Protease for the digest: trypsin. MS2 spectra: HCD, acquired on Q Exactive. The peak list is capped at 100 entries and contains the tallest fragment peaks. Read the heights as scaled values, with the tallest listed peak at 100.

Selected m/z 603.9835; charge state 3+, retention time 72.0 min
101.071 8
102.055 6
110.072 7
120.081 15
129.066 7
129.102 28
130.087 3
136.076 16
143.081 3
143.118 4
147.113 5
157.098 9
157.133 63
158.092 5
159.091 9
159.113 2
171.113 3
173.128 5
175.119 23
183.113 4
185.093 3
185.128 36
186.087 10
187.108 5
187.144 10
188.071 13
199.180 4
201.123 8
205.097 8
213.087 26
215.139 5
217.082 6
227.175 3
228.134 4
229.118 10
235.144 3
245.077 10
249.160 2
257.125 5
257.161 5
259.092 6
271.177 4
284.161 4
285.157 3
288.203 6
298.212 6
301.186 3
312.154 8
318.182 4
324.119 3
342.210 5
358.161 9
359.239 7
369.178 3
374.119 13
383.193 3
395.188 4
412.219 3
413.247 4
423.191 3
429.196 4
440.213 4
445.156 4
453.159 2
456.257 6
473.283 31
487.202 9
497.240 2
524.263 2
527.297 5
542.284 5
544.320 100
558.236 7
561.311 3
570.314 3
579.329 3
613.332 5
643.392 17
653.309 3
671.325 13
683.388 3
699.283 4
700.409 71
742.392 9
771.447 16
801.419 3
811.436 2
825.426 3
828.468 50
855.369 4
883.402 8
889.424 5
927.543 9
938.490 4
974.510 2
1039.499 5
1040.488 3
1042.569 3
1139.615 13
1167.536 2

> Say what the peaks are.
175.12: y1 | 288.20: y2 | 359.24: y3 | 473.28: y4 | 544.32: y5 | 643.39: y6 | 700.41: y7 | 771.45: y8 | 828.47: y9 | 927.54: y10 | 1042.57: y11 | 1139.62: y12 | 570.31: y12^2 | 185.13: b2 | 298.21: b3 | 542.28: b5 | 671.33: b6 | 883.40: b8 | 1039.50: b10 | 158.09: y1-NH3 | 271.18: y2-NH3 | 342.21: y3-NH3 | 456.26: y4-NH3 | 527.30: y5-NH3 | 683.39: y7-NH3 | 811.44: y9-NH3 | 561.31: y12-H2O^2 | 653.31: b6-H2O | 157.13: a2 | 101.07: int GA-CO | 129.07: int GA | 129.10: int VG-CO | 143.12: int VA-CO | 157.10: int VG | 171.11: int VA | 185.09: int PD-CO | 186.09: int AN | 199.18: int IL-CO | 201.12: int LD-CO | 213.09: int PD | 217.08: int DE-CO | 227.18: int IL | 228.13: int VGA | 229.12: int LD | 245.08: int DE | 257.13: int ANA | 259.09: int EE | 285.16: int VAN | 312.15: int PDV | 358.16: int LDE | 369.18: int PDVG | 374.12: int DEE | 440.21: int PDVGA | 487.20: int LDEE | 102.06: imm E

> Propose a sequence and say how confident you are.
AILDEEPDVGAGVANALR - 99%

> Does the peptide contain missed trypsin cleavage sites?
The peptide contains none.

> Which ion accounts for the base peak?
m/z 544.320 is due to y5, that is, the last 5 residues (ANALR), charge 1+.